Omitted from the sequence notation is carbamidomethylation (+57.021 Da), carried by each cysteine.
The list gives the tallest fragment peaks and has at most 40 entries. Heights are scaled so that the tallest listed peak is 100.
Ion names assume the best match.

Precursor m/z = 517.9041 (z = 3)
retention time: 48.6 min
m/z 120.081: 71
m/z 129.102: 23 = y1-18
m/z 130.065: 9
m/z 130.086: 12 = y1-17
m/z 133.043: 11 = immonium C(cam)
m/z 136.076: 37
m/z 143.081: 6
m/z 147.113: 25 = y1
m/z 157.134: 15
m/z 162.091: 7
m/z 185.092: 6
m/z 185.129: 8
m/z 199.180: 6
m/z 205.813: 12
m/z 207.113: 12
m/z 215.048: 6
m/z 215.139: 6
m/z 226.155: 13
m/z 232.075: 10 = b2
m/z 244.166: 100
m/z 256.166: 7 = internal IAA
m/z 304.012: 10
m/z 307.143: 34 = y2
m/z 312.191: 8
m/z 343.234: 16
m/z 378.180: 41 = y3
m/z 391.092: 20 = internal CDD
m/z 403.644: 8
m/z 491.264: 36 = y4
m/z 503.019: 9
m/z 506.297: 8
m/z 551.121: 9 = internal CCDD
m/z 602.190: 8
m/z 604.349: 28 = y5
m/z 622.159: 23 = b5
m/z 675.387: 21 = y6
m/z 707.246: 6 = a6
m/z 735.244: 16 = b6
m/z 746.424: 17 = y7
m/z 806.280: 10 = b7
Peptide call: ACCDDIAAALIACK
Reliability: 0.99
Chemical formula: C62H106N18O22S3 | Monoisotopic mass: 1550.6891 Da | Intensity explained: 48% | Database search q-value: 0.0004 | Protein match: NACHT, LRR and PYD domains-containing protein 9 (NLRP9, Q7RTR0) | Taxon: Homo sapiens | Order not fixed by the main ion series: A1-C2, C3-D5

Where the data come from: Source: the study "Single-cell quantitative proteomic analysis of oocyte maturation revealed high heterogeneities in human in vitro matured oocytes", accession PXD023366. The sample analysed here came from Homo sapiens. Protein digestion was performed with trypsin. Mass spectrometer: Q Exactive HF. Fragmentation method: HCD.